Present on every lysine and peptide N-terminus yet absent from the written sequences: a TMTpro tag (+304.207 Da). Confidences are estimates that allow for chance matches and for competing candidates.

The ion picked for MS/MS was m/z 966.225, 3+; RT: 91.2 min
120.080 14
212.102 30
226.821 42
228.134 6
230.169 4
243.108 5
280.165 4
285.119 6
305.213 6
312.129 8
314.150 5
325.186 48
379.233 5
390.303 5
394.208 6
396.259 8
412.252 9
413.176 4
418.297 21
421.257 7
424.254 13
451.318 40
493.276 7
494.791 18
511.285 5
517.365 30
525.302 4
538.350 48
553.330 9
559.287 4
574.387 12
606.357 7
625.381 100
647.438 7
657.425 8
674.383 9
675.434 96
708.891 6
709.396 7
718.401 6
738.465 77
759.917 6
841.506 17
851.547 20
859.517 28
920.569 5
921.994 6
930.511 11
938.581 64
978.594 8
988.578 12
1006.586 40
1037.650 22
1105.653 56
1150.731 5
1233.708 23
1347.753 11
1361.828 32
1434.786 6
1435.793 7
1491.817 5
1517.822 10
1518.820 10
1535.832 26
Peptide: LVGTPSFVQNSTPNLVSILSSK, 99%
Modified residues: only the fixed ones
Calculated mass: 2895.6567 Da
Matched intensity: 83%
Bonds covered: 19 of 21
Source protein: VWFA domain-containing protein (Bd2368, Q6MKM0)
Order taken from the database: P5-S6, P13-N14
Marked peaks:
120.080 14 imm F
212.102 30 int. PN
226.821 42 none
228.134 6 int. VQ
230.169 4 none
243.108 5 int. QN
280.165 4 none
285.119 6 none
305.213 6 intact tag
312.129 8 none
314.150 5 none
325.186 48 int. PNL
379.233 5 none
390.303 5 a1
394.208 6 none
396.259 8 none
412.252 9 none
413.176 4 none
418.297 21 b1
421.257 7 none
424.254 13 int. PNLV
451.318 40 y1
493.276 7 none
494.791 18 none
511.285 5 int. PNLVS
517.365 30 b2
525.302 4 none
538.350 48 y2
553.330 9 none
559.287 4 int. PSFVQ
574.387 12 b3
606.357 7 none
625.381 100 y3
647.438 7 a4
657.425 8 b4-H2O
674.383 9 none
675.434 96 b4
708.891 6 none
709.396 7 none
718.401 6 none
738.465 77 y4
759.917 6 none
841.506 17 b6-H2O
851.547 20 y5
859.517 28 b6
920.569 5 y6-H2O
921.994 6 none
930.511 11 none
938.581 64 y6
978.594 8 a7
988.578 12 b7-H2O
1006.586 40 b7
1037.650 22 y7
1105.653 56 b8
1150.731 5 y8
1233.708 23 b9
1347.753 11 b10
1361.828 32 y10
1434.786 6 b11
1435.793 7 b11 M+1
1491.817 5 none
1517.822 10 b12-H2O
1518.820 10 b12-NH3
1535.832 26 b12

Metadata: The sample under study is from Bdellovibrio bacteriovorus HD100. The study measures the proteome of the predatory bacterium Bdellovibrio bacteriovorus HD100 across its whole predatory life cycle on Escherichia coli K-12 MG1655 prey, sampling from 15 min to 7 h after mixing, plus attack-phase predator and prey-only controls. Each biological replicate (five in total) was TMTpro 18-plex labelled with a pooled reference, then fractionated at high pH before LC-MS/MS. Conditions of this sample: strain: HD100 and K-12 MG1655; material: cell pellet; genotype: wild type; medium: Ca/HEPES buffer. Enzymatic digestion was performed using trypsin. MS instrument: Orbitrap Fusion Lumos.